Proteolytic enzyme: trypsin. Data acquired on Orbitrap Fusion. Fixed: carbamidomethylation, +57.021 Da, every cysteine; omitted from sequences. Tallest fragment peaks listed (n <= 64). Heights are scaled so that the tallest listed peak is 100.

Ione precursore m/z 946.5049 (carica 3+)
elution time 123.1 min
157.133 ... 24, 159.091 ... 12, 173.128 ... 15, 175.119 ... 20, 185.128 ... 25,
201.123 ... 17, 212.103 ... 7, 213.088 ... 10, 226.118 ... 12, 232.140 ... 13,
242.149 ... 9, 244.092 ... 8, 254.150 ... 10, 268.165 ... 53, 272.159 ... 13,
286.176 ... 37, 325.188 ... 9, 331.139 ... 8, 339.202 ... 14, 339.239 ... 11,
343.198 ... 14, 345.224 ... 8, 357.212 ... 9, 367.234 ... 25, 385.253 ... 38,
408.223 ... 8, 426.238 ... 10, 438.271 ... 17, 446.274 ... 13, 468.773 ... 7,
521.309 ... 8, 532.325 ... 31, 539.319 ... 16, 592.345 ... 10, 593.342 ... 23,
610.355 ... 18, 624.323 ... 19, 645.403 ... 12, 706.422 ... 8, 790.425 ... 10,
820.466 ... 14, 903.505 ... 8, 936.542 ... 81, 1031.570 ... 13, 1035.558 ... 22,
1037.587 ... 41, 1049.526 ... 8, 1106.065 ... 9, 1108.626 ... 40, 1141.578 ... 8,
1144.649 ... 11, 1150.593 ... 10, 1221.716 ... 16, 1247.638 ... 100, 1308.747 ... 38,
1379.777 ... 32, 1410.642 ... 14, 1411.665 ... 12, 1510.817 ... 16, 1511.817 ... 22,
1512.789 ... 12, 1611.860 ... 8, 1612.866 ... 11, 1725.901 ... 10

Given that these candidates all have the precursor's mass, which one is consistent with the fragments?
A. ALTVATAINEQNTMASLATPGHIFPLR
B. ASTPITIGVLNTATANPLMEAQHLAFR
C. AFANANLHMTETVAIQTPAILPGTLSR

A.

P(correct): 0.99
Peak identities: y1 at 175.119 | y3 at 385.253 | y4 at 532.325 | y5 at 645.403 | y8 at 936.542 | y8 2+ at 468.773 | y9 at 1037.587 | y10 at 1108.626 | y11 at 1221.716 | y12 at 1308.747 | y13 at 1379.777 | y14 at 1510.817 | y15 at 1611.860 | y16 at 1725.901 | b2 at 185.128 | b3 at 286.176 | b3-H2O at 268.165 | b4-H2O at 367.234 | b5-H2O at 438.271 | b6-H2O at 539.319 | b7-H2O at 610.355 | a2 at 157.133 | internal-TV-CO at 173.128 | internal-TV at 201.123 | internal-NE at 244.092 | internal-TVA-H2O at 254.150 | internal-TVA at 272.159 | internal-VATA at 343.198 | internal-ATAI at 357.212 | y14 iso1 at 1511.817 | y15 iso1 at 1612.866
Probably mixed in: WGSYLGDGYEAQTYPDSQNLFTLGR (3+, m/z 946.77): y2 at 232.140 | b3 at 331.139 | y3 at 345.224 | y4 at 446.274 | y5 at 593.342 | y6 at 706.422 | y7 at 820.466 | y9 at 1035.558 | y11 at 1247.638